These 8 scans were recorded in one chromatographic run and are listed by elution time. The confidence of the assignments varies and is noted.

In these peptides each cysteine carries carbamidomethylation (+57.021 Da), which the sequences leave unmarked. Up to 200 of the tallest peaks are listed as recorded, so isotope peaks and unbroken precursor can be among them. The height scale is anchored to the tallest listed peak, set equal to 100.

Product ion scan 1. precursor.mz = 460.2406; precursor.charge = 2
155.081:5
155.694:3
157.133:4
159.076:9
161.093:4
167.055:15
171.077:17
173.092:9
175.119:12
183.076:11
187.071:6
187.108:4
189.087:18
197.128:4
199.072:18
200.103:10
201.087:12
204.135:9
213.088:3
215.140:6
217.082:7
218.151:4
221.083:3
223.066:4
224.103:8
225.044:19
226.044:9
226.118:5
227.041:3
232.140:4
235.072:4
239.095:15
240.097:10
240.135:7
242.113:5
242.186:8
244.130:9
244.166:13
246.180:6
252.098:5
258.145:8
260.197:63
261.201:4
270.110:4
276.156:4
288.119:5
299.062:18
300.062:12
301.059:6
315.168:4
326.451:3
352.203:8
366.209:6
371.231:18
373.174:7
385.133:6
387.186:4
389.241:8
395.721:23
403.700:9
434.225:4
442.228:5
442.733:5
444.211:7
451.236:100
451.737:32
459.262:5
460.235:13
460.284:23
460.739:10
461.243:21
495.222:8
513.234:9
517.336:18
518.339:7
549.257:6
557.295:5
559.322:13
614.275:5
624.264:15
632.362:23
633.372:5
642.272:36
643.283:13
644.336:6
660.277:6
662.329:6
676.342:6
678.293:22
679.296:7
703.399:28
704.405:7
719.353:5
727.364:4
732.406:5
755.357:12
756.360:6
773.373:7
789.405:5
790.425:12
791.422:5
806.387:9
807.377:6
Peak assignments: 276.16 is y2; 549.26 is y5; 662.33 is y6; 790.43 is y7; 395.72 is y7++; 258.15 is b2; 371.23 is b3; 557.30 is b5; 644.34 is b6; 773.37 is b7; 387.19 is b7++; 240.14 is b2-H2O; 755.36 is b7-H2O; 451.24 is p-H2O++; 451.74 is p-H2O++ M+1; 756.36 is b7-H2O M+1; 791.42 is y7 M+1
Best candidate: EKLGESEK [60%]
Measured neutral mass: 918.467 Da

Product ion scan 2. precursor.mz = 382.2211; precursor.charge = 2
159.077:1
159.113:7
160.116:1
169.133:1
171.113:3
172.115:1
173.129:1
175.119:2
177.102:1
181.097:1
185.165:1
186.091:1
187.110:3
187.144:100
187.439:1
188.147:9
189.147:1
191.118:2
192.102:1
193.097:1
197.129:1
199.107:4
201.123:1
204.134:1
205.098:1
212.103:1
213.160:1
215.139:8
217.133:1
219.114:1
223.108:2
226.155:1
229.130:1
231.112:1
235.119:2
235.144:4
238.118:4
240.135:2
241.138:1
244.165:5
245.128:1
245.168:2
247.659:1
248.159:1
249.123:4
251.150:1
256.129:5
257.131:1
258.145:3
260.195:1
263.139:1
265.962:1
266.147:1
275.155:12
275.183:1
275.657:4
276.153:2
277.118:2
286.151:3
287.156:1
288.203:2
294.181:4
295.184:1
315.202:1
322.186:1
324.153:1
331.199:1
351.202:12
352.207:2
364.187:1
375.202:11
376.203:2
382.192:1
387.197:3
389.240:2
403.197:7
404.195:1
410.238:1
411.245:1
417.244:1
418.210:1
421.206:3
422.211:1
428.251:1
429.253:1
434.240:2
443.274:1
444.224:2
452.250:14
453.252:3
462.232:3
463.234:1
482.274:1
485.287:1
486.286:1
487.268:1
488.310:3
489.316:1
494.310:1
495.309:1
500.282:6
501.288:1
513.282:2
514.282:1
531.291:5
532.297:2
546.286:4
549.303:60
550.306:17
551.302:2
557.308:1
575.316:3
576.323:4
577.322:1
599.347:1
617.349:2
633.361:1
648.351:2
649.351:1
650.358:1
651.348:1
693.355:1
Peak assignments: 294.18 is y2; 351.20 is y3; 452.25 is y4; 549.30 is y5; 275.16 is y5++; 215.14 is b2; 434.24 is y4-H2O; 531.29 is y5-H2O; 266.15 is y5-H2O++; 197.13 is b2-H2O; 187.14 is a2; 159.08 is internal TG; 171.11 is internal PT-CO; 177.10 is internal GF-CO; 181.10 is internal PT-H2O; 199.11 is internal PT; 205.10 is internal GF; 238.12 is internal PTG-H2O; 256.13 is internal PTG; 403.20 is internal PTGF; 172.12 is internal PT-CO M+1; 188.15 is a2 M+1; 257.13 is internal PTG M+1; 275.66 is y5++ M+1; 295.18 is y2 M+1; 352.21 is y3 M+1; 453.25 is y4 M+1; 532.30 is y5-H2O M+1; 550.31 is y5 M+1
Best candidate: TIPTGFK [55%]
Measured neutral mass: 762.428 Da

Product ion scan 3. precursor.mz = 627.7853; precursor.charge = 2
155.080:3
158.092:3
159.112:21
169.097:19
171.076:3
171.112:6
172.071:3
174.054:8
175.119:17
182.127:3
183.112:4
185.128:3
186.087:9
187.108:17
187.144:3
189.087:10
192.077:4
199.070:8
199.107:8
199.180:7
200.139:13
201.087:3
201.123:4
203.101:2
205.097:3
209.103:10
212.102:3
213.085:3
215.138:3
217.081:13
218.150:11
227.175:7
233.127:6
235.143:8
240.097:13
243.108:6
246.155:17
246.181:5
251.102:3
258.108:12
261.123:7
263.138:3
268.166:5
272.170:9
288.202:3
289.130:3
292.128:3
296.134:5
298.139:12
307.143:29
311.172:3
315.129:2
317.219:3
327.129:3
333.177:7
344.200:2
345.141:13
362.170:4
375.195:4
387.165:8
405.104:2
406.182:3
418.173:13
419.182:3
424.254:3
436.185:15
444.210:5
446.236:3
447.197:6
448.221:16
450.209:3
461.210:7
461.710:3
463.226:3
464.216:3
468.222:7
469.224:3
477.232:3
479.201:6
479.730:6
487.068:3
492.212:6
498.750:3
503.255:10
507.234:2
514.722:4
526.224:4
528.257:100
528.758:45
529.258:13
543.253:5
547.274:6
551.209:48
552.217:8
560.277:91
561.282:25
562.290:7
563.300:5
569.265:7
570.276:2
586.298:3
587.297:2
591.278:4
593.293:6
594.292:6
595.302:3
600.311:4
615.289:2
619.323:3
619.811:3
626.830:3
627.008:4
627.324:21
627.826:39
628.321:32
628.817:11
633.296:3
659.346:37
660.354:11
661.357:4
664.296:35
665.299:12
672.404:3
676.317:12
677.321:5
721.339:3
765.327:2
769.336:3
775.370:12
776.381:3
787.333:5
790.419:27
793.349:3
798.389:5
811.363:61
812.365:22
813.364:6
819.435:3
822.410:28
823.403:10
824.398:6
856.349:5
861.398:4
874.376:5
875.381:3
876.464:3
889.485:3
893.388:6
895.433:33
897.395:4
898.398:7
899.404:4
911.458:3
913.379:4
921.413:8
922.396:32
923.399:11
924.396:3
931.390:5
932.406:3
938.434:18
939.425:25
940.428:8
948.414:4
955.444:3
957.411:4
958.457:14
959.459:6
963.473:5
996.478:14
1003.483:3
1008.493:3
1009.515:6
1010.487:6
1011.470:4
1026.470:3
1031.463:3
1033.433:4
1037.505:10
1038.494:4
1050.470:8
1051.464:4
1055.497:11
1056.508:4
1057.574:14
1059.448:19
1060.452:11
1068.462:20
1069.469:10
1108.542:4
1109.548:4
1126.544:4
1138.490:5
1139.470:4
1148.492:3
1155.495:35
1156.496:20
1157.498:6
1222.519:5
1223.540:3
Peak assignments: 307.14 is y2; 436.19 is y3; 551.21 is y4; 664.30 is y5; 811.36 is y6; 406.18 is y6++; 939.43 is y7; 1068.46 is y8; 1155.50 is y9; 187.11 is b2; 444.21 is b4; 591.28 is b5; 289.13 is y2-H2O; 418.17 is y3-H2O; 793.35 is y6-H2O; 921.41 is y7-H2O; 922.40 is y7-NH3; 461.21 is y7-H2O++; 526.22 is y8-NH3++; 169.10 is b2-H2O; 298.14 is b3-H2O; 159.11 is a2; 327.13 is internal SEQ-H2O; 345.14 is internal SEQ; 405.10 is internal DEC; 461.71 is y7-H2O++ M+1; 552.22 is y4 M+1; 665.30 is y5 M+1; 812.37 is y6 M+1; 813.36 is y6 M+2; 923.40 is y7-NH3 M+1; 924.40 is y7-NH3 M+2; 940.43 is y7 M+1; 1069.47 is y8 M+1; 1156.50 is y9 M+1; 1157.50 is y9 M+2
Best candidate: VSEQFIDECK [99%]
PTMs: only the fixed ones; Share of listed intensity explained: 29%; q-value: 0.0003; Measured neutral mass: 1253.556 Da

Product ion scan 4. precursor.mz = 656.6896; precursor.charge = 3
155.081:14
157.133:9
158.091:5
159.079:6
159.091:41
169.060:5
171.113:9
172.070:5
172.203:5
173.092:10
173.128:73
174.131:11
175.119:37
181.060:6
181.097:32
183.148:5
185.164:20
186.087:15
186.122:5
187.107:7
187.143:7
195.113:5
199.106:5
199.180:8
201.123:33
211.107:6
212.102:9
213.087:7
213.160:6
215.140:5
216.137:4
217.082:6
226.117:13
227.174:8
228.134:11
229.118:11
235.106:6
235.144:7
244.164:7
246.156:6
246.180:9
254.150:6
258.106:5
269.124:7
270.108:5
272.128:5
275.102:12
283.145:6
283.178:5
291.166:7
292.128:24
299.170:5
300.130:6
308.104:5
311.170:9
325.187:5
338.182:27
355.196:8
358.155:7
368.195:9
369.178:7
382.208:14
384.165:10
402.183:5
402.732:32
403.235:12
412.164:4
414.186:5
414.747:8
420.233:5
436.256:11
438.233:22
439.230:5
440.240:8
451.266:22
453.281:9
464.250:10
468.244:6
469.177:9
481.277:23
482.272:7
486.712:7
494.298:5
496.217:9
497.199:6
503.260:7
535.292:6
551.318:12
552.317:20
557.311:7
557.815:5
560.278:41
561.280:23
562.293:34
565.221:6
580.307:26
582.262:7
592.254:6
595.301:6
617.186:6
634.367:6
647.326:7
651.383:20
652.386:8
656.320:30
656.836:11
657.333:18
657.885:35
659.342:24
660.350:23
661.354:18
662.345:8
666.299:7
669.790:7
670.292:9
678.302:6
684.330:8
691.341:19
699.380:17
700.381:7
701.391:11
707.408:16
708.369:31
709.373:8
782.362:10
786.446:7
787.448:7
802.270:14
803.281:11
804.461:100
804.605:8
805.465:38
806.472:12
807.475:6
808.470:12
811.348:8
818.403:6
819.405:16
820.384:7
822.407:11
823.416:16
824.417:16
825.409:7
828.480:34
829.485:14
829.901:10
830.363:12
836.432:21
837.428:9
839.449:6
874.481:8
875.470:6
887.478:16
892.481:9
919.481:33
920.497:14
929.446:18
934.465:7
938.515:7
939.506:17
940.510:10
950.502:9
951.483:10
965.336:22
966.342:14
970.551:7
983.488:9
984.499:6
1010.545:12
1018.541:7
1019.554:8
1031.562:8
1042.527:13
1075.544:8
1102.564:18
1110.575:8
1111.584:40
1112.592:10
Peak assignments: 291.17 is y3; 438.23 is y4; 551.32 is y5; 707.41 is y7; 804.46 is y8; 402.73 is y8++; 919.48 is y9; 659.34 is y13++; 171.11 is b2; 382.21 is b4; 481.28 is b5; 552.32 is b6; 651.38 is b7; 950.50 is b10; 216.14 is y2-H2O; 211.11 is y4-NH3++; 786.45 is y8-H2O; 464.25 is b5-NH3; 535.29 is b6-NH3; 1031.56 is b11-H2O; 453.28 is a5; 254.15 is internal PGV; 269.12 is internal GPN; 270.11 is internal DPG; 292.13 is internal FGS; 299.17 is internal AVQ; 300.13 is internal QGN; 311.17 is internal PNV; 368.20 is internal GPNV; 369.18 is internal VDPG; 403.24 is y8++ M+1; 652.39 is b7 M+1; 787.45 is y8-H2O M+1; 805.47 is y8 M+1; 806.47 is y8 M+2; 807.48 is y8 M+3
Best candidate: LGPNVAVQGNVDPGVLFGSK [99%]
PTMs: none; Share of listed intensity explained: 24%; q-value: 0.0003; Measured neutral mass: 1967.047 Da

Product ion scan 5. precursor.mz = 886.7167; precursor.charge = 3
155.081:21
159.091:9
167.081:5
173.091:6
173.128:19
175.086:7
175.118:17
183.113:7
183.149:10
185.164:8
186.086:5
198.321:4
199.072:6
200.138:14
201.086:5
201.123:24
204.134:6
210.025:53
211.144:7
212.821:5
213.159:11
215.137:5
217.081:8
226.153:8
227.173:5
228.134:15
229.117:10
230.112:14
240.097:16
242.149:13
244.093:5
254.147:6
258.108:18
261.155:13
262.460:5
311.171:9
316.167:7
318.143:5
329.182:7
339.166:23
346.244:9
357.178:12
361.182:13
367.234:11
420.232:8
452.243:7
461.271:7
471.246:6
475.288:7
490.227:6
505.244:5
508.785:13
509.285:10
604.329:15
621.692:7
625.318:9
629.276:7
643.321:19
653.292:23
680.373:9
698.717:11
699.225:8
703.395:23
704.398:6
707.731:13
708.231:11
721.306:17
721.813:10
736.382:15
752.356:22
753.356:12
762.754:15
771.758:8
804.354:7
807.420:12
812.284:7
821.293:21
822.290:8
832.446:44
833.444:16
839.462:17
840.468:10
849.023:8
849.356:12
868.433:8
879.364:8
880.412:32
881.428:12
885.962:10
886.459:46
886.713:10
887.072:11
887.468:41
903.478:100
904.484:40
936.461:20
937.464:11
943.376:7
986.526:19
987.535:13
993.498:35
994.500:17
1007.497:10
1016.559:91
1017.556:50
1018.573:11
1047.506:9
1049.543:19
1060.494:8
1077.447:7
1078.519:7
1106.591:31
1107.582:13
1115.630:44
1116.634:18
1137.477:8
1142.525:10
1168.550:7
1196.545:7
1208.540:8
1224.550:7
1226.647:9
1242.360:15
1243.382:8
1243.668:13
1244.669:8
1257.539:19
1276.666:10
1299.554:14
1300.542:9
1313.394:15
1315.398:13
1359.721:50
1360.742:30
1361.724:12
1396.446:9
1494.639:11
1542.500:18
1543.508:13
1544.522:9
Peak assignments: none made
Best candidate: no confident match
Measured neutral mass: 2657.128 Da

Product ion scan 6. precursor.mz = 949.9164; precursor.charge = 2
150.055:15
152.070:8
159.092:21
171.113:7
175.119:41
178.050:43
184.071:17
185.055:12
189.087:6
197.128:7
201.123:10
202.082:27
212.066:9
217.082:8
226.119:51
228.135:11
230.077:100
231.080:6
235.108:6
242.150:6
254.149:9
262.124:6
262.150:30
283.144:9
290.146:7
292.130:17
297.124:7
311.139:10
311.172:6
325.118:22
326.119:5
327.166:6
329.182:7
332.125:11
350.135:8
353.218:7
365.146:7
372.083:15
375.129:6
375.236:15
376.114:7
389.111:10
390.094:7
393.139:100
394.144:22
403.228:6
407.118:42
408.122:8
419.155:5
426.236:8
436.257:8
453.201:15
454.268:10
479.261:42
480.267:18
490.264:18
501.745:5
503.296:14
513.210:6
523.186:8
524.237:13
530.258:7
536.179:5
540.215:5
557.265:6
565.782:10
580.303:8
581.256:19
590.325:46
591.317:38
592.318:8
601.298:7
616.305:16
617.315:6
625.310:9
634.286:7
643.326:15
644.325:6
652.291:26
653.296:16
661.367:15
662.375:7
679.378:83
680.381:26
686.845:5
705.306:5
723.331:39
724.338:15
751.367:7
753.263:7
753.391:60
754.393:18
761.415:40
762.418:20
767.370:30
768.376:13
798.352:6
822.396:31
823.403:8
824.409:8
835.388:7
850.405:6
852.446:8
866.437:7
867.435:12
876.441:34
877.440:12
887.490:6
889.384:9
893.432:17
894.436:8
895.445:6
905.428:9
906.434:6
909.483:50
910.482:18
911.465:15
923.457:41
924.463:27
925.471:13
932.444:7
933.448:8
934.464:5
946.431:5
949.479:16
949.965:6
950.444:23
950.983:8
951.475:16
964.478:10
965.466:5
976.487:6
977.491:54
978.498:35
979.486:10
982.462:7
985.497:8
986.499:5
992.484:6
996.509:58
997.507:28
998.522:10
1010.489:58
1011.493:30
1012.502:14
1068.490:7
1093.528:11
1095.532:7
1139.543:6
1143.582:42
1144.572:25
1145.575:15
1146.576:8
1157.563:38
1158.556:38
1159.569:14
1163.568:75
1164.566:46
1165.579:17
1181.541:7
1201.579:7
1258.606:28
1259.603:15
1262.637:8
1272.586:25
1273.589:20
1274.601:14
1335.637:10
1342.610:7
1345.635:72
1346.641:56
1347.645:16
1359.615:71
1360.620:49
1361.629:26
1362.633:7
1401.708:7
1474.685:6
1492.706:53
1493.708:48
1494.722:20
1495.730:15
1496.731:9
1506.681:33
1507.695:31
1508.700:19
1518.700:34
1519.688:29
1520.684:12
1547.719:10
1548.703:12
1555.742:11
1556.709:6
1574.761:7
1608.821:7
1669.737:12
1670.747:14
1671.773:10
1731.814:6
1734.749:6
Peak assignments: none made
Best candidate: unknown
Measured neutral mass: 1897.818 Da

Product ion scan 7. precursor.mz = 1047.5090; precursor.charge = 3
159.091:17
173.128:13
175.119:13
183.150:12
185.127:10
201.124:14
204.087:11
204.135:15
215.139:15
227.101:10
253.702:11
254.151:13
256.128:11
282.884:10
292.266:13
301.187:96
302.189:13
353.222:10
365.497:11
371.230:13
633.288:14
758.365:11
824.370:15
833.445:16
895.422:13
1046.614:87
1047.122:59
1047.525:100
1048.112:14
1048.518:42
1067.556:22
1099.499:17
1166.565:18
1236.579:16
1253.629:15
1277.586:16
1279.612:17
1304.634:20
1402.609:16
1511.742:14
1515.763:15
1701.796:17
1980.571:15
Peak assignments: none made
Best candidate: none found
Measured neutral mass: 3139.505 Da

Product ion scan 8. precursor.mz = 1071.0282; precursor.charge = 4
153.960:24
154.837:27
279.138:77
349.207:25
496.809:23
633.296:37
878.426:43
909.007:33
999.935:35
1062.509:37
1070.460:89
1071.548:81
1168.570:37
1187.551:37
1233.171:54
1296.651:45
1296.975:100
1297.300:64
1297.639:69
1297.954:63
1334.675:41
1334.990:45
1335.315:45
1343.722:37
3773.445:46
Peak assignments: none made
Best candidate: no confident match
Measured neutral mass: 4280.084 Da

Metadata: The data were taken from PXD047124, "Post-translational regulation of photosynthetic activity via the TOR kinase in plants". Species of origin: Nicotiana benthamiana. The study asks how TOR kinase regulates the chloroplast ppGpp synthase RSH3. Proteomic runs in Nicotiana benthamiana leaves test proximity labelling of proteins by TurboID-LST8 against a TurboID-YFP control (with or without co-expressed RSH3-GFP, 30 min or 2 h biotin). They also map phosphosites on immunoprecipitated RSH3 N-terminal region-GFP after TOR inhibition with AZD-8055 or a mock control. The proteins underwent trypsin digestion. Spectra were acquired by HCD fragmentation; the instrument was Q Exactive.